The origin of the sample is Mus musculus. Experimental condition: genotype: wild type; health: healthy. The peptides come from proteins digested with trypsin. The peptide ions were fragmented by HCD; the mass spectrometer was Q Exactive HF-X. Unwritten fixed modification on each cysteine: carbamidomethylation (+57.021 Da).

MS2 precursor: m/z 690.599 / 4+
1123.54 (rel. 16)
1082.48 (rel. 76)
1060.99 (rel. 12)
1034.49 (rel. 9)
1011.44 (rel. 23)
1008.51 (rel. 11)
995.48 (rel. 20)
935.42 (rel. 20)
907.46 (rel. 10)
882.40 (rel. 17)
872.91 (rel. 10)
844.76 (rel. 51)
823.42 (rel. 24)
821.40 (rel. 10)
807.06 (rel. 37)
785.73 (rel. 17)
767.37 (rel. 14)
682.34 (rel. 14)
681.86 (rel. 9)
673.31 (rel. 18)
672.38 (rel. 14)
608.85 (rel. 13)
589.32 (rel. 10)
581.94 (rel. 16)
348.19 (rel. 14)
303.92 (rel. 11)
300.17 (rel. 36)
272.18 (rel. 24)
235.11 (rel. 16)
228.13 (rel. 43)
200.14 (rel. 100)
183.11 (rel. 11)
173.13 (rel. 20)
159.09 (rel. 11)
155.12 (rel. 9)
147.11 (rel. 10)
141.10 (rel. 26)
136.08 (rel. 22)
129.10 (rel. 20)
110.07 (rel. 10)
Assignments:
995.48 y(18)^2+
1060.99 y(19)^2+
807.06 y(22)^3+
844.76 y(23)^3+
228.13 b(2)
200.14 a(2)
136.08 immonium Y
Peptide call: NIIGLQMGTNKFASQQGM(ox)TAYGTRR
Probability: 0.35
Runners-up: NIIGLQM(ox)GTNKFASQQGMTAYGTRR [0.25]; another sequence or form [0.40]
Too few site-determining ions to place the modification firmly.
Neutral mass: 2758.367 Da
Likely co-fragmented peptide: LWAEDGEFTSAR, 2+, precursor 691.33. Ions: b(2) 300.17, y(7) 767.37, y(8) 882.40, y(9) 1011.44, y(10) 1082.48